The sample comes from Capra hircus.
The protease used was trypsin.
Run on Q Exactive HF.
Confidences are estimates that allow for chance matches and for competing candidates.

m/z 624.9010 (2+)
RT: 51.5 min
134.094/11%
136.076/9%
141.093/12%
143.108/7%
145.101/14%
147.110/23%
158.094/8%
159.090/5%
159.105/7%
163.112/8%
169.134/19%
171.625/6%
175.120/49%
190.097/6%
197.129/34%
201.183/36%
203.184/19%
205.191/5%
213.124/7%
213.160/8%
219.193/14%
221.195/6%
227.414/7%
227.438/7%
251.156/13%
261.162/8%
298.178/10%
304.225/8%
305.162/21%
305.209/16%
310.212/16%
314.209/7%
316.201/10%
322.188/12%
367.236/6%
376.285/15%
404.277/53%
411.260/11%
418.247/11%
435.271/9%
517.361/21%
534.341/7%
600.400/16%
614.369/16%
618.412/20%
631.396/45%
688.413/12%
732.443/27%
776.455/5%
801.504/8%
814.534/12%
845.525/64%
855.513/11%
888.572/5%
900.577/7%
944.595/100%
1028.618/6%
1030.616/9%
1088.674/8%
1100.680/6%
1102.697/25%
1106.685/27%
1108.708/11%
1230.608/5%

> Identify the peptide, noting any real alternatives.
1) (itraq8)-VLTPVIFR (99%)

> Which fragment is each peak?
845.525 y7, 404.277 b1, 175.120 y1, 631.396 y5, 197.129 internal PV, 732.443 y6, 305.162 y2-NH3, 517.361 b2, 618.412 b3, 169.134 internal PV-CO, 614.369 y5-NH3, 600.400 b3-H2O, 310.212 internal PVI, 376.285 a1, 814.534 b5, 322.188 y2, 418.247 y3-NH3, 411.260 internal LTPV, 316.201 y5++, 298.178 internal TPV, 435.271 y3, 261.162 internal IF, 158.094 y1-NH3, 213.160 internal VI, 534.341 y4